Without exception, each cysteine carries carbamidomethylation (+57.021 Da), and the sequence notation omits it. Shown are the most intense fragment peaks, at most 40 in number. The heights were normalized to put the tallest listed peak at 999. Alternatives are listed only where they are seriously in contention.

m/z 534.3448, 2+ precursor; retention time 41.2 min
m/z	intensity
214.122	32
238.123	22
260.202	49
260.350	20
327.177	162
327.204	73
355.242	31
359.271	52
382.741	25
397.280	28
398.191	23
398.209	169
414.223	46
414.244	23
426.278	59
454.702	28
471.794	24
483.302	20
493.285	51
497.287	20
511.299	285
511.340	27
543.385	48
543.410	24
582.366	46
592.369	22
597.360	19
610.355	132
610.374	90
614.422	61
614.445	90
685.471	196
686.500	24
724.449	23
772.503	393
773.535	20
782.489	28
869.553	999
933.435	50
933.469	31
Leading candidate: VVPSAAALVIK - 99%
Modifications: none
Molecular formula: C50H90N12O13
Backbone bonds with an ion: 7 of 10
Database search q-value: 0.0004
Neutral mass: 1066.675 Da
Termini: one end was not made by the enzyme
Peak annotations: 260.202: y2; 359.271: y3; 543.385: y5; 614.422: y6; 685.471: y7; 772.503: y8; 869.553: y9; 426.278: y9-H2O 2+; 214.122: AAA internal; 327.204: AAAL internal; 398.209: PSAAA internal

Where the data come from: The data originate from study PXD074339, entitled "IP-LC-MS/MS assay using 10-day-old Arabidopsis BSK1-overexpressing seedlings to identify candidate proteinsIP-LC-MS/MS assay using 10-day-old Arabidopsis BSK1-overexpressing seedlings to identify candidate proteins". The sample derives from Arabidopsis thaliana. Sample details: material: seedlings; time: 10 days; extract: anti-GFP immunoprecipitation. The protease here was trypsin. Fragmentation was carried out by CID, with timsTOF Pro as the instrument.